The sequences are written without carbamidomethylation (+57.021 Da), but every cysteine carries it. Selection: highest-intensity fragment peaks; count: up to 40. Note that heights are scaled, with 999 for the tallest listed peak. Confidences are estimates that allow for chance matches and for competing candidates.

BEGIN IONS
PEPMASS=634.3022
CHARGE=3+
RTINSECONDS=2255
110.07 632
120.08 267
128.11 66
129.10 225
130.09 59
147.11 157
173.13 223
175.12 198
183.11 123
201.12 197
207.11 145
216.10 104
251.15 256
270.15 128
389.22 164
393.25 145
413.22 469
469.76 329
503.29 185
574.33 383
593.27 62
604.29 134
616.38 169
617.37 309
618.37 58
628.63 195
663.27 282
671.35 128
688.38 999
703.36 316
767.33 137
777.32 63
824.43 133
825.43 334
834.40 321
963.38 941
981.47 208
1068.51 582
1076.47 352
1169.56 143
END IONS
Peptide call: FREDDGGADLHNATNLR
Match confidence: 99%
Mods: none
Share of listed intensity explained: 59%
Source protein: Uncharacterized protein KIAA0930 (KIAA0930, Q6ICG6)
Protein positions: 332-348
Organism: Homo sapiens
What each peak is: Imm-H at 110.07; Imm-F at 120.08; y1 at 175.12; int(TN) at 216.10; int(LH) at 251.15; y7(2+) at 413.22; y8(2+) at 469.76; y4 at 503.29; y5 at 574.33; p-NH3(3+) at 628.63; b5 at 663.27; y6-NH3 at 671.35; y6 at 688.38; b7 at 777.32; y7 at 825.43; b9 at 963.38; b10 at 1076.47

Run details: The sample was obtained from Homo sapiens. Fragment ions were generated by HCD.